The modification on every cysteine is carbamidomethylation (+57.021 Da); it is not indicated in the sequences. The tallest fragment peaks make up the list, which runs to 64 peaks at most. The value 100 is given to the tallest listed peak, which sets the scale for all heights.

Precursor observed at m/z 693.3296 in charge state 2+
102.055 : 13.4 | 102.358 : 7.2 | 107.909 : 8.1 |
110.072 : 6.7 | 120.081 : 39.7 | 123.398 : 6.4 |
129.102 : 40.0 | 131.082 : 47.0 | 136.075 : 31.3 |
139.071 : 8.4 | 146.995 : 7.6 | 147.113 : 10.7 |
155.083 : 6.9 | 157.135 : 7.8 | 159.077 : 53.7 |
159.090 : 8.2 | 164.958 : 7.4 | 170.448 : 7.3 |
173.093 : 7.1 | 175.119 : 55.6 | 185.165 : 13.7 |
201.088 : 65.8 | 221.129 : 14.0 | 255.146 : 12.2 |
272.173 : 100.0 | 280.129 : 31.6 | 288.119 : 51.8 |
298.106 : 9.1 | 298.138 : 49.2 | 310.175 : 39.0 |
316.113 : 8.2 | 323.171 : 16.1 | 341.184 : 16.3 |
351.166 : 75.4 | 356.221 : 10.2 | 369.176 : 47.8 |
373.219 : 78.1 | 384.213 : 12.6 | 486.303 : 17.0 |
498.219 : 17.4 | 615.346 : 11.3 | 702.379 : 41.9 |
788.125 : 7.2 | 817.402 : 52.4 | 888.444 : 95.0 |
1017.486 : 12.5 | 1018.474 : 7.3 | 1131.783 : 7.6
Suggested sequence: [Gln->pyro-Glu]-QVSAEADSEITPR
Match confidence: firm
Competing matches: nothing close
PTMs: cyclisation to pyroglutamate on the N-terminus; Calculated mass: 1384.6470 Da; Error: -1.7 ppm; Share of listed intensity explained: 75%; Bonds covered: 10 of 12; Protein's organism: Sordaria macrospora; Precursor neutral mass: 1384.645 Da
Annotated peaks: 102.055: Imm-E | 131.082: SA-28 internal | 159.077: SA internal | 173.093: AE-28 internal | 175.119: y1 | 201.088: AE internal | 255.146: y2-17 | 272.173: y2 | 280.129: b3-18 | 288.119: SAE internal | 298.106: EAD-18 internal | 298.138: b3 | 316.113: EAD internal | 341.184: a4 | 351.166: b4-18 | 369.176: b4 | 373.219: y3 | 486.303: y4 | 498.219: b5 | 615.346: y5 | 702.379: y6 | 817.402: y7 | 888.444: y8 | 1017.486: y9

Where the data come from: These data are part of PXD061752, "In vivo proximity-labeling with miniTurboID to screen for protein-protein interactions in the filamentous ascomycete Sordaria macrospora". Species: Sordaria macrospora. Enzymatic digestion was performed using trypsin. Source instrument: Q Exactive HF. Fragment peaks have been charge-reduced to 1+ wherever their charge could be determined.